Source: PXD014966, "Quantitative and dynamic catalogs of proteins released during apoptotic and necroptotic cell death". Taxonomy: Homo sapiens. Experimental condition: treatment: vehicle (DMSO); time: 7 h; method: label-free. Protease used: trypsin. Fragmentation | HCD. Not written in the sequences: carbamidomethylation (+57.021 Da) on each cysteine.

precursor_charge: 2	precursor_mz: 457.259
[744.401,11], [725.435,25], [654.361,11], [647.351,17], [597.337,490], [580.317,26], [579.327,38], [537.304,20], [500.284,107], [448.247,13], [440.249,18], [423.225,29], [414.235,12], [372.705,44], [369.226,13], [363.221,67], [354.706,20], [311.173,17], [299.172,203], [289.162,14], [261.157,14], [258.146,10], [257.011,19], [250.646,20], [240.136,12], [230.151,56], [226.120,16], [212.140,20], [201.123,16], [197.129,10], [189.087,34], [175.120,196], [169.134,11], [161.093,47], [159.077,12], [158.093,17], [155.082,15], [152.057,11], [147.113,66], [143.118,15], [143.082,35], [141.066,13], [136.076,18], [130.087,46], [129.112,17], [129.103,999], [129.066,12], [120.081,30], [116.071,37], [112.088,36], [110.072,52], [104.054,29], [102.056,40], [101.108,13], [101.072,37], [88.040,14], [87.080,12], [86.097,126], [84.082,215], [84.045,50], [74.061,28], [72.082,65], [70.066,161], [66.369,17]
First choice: STKPPLDR - fairly confident, 95%
Modifications: none; Elemental formula: C39H68N12O13; Calculated monoisotopic mass: 912.5029 Da; Share of listed intensity explained: 50%; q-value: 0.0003; Source protein: Lymphocyte cytosolic protein 2 (LCP2, Q13094); Location: 238-245; Protein's organism: Homo sapiens; Measured neutral mass: 912.503 Da; Order taken from the database: S1-T2, P5-D7
Fragment annotation:
597.337	y5
84.082	immonium K-NH3
299.172	y5(2+)
175.120	y1
70.066	immonium P
86.097	immonium L/I
500.284	y4
363.221	y6(2+)
230.151	internal TK
161.093	a2
579.327	y5-H2O
112.088	immonium R-NH3
189.087	b2
423.225	internal PPLD
74.061	immonium T
725.435	y6
354.706	y6-NH3(2+)
250.646	y4(2+)
212.140	internal TK-H2O
158.093	y1-NH3
88.040	immonium D
101.108	immonium K
414.235	b4